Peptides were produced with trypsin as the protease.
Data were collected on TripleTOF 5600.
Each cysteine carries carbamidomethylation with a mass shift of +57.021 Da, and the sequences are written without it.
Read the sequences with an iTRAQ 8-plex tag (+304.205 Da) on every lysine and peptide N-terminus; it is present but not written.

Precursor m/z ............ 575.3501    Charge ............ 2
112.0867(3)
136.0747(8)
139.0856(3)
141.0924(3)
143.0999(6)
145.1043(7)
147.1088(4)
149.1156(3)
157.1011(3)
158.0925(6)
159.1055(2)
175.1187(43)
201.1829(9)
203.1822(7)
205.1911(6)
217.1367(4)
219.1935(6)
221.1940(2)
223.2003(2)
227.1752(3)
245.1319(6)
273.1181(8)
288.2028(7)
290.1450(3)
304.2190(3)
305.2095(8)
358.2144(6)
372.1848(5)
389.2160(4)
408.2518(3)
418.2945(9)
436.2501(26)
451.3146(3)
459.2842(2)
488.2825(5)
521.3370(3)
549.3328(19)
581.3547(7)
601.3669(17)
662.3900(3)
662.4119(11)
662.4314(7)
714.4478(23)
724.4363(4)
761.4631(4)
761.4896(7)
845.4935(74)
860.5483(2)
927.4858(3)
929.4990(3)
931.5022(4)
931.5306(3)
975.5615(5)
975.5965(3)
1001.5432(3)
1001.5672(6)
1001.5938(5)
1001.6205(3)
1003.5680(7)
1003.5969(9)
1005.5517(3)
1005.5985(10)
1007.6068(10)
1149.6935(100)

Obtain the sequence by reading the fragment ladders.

Since the precursor at m/z 575.3501 has charge 2+, its neutral mass is 1148.686 Da.

y ladder (C-terminus first), start = water + proton (19.018):
y1 175.1187: +156.1009 = R
y2 290.1450: +115.0263 = D
y3 389.2160: +99.0710 = V
y4 488.2825: +99.0665 = V
y5 601.3669: +113.0844 = L/I
y6 714.4478: +113.0809 = L/I
What remains between the final y ion and the whole peptide (MH+)? 435.25 = M with the terminal +304.21

Series: b; read from: N-terminus; start: a proton (1.007):
b1 436.2501: +435.2428 = M with the terminal +304.21
b2 549.3328: +113.0827 = L/I
b3 662.4119: +113.0791 = L/I
b4 761.4896: +99.0777 = V
b5 860.5483: +99.0587 = V
Difference between MH+ less water and the last b ion: 271.13 = a gap that fits D + R (order open)

The matching sequence is MILVVDR, which has a calculated mass of 1148.689 Da. The mass differences alone cannot distinguish L from I.

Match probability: 0.99
Assignments: imm R-NH3 = 112.0867, y1-NH3 = 158.0925, y1 = 175.1187, y2-NH3 = 273.1181, y2 = 290.1450, tag ion = 305.2095, y3-NH3 = 372.1848, y3 = 389.2160, a1 = 408.2518, b1 = 436.2501, y4 = 488.2825, a2 = 521.3370, b2 = 549.3328, y5 = 601.3669, b3 = 662.4119, y6 = 714.4478, b4 = 761.4896, b5 = 860.5483, b6 = 975.5965, precursor = 1149.6935